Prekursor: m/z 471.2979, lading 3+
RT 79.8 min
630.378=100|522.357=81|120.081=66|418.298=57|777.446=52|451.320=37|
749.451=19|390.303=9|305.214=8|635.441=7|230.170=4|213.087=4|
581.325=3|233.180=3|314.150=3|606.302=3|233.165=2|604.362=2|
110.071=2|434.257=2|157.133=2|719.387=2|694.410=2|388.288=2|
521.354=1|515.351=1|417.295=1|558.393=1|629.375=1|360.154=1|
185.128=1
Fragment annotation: 451.320 [y1 +K[+304.2071]], 522.357 [y2 +A], 635.441 [y3 +I], 418.298 [b1 +[+304.2071]-L], 515.351 [b2 +P], 630.378 [b3 +D], 777.446 [b4 +F], 390.303 [a1], 749.451 [a4], 157.133 [IA-CO internal], 185.128 [IA internal], 213.087 [PD internal], 360.154 [PDF internal], 120.081 [Imm-F], 305.214 [whole tag]
Candidate sequences:
  [+304.2071]-LPDFIAK[+304.2071], 80%
  [+304.2071]-LPDFLAK[+304.2071], 15%
The I/L forms fit the peaks equally well.
Measured neutral mass: 1410.872 Da

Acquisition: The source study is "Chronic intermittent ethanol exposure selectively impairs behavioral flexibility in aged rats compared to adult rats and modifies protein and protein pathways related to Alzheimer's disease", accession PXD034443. Source organism: Rattus norvegicus. Enzyme: trypsin. The peptides were measured on Q Exactive HF.